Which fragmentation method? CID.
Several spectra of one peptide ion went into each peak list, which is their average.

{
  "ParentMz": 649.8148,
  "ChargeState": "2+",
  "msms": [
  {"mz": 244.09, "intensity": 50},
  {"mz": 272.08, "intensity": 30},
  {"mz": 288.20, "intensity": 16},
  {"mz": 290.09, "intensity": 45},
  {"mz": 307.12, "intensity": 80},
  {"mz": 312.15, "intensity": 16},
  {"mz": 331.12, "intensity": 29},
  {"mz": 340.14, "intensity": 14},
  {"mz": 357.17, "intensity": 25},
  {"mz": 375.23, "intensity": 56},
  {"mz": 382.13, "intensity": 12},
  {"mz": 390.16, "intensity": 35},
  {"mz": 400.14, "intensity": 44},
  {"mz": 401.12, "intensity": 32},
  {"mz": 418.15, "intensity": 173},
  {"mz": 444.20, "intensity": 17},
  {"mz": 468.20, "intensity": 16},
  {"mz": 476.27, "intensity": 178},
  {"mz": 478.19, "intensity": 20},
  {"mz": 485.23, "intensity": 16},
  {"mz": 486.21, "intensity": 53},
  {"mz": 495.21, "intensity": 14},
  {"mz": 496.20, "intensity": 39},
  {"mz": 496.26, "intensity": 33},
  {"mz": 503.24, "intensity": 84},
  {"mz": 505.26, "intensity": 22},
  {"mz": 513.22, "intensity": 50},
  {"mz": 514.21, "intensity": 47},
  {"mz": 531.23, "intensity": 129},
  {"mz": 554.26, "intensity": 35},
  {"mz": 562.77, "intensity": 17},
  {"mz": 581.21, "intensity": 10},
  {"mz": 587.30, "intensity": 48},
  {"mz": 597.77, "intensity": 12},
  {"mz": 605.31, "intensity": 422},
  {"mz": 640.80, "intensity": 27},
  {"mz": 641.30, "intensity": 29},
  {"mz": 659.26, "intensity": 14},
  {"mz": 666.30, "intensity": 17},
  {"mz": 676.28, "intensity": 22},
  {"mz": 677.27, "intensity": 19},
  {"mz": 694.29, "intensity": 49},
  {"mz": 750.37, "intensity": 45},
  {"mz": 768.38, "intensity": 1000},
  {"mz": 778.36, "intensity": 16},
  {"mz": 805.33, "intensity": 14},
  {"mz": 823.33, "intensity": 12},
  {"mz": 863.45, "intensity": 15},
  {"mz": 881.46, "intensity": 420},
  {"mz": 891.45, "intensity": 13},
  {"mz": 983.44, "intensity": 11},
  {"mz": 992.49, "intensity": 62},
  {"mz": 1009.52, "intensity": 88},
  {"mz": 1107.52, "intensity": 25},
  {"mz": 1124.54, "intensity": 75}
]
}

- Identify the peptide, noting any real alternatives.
  SSDQLYETSLR
Posterior probability: 0.99

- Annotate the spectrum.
  288.20 -> y2; 375.23 -> y3; 476.27 -> y4; 605.31 -> y5; 768.38 -> y6; 881.46 -> y7; 1009.52 -> y8; 505.26 -> y8²⁺; 1124.54 -> y9; 562.77 -> y9²⁺; 290.09 -> b3; 418.15 -> b4; 531.23 -> b5; 694.29 -> b6; 823.33 -> b7; 587.30 -> y5-H2O; 750.37 -> y6-H2O; 863.45 -> y7-H2O; 992.49 -> y8-NH3; 496.26 -> y8-H2O²⁺; 1107.52 -> y9-NH3; 554.26 -> y9-NH3²⁺; 597.77 -> y10-NH3²⁺; 272.08 -> b3-H2O; 400.14 -> b4-H2O; 401.12 -> b4-NH3; 513.22 -> b5-H2O; 514.21 -> b5-NH3; 676.28 -> b6-H2O; 677.27 -> b6-NH3; 390.16 -> a4; 503.24 -> a5; 666.30 -> a6; 640.80 -> prec-H2O²⁺; 244.09 -> DQ internal; 331.12 -> SDQ internal; 357.17 -> DQL internal; 444.20 -> SDQL internal; 641.30 -> prec-H2O²⁺ isotope

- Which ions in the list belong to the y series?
  y2, y3, y4, y5, y6, y7, y8 and y9.

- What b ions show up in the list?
  b3, b4, b5, b6 and b7.

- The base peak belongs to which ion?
  m/z 768.38 = y6; the last 6 residues (YETSLR), charge 1+.

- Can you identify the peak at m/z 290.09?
  The ion observed at m/z 290.09 is b3. It represents the first 3 residues (SSD), charge 1+.